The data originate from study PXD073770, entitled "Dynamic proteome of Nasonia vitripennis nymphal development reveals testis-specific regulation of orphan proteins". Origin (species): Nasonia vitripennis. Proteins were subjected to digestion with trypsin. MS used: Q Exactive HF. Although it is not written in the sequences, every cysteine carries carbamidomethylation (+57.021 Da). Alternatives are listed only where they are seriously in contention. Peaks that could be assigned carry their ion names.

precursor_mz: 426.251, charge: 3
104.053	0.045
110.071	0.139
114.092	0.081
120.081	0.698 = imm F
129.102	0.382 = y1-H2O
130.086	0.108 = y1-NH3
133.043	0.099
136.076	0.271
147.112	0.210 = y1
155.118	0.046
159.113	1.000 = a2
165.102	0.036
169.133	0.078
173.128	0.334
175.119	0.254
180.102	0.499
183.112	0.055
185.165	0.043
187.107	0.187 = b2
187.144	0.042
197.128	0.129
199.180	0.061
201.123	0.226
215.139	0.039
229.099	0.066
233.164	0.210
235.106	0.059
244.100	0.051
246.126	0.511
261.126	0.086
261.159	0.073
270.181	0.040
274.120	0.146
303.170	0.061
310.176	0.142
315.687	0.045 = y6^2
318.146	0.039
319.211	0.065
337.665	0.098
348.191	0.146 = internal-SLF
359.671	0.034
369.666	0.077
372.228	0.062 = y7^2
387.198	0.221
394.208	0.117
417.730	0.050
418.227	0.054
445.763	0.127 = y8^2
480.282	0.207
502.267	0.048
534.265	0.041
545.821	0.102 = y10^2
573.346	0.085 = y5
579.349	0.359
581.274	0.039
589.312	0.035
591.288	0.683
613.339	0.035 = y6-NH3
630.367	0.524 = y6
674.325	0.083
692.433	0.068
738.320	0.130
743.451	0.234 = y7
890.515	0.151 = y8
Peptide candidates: {"SVSLFIGGNVRK": 0.99}
Modifications: none
Calculated mass: 1275.7299 Da
Share of listed intensity explained: 39%
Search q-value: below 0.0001
Organism: Nasonia vitripennis
Observed mass: 1275.731 Da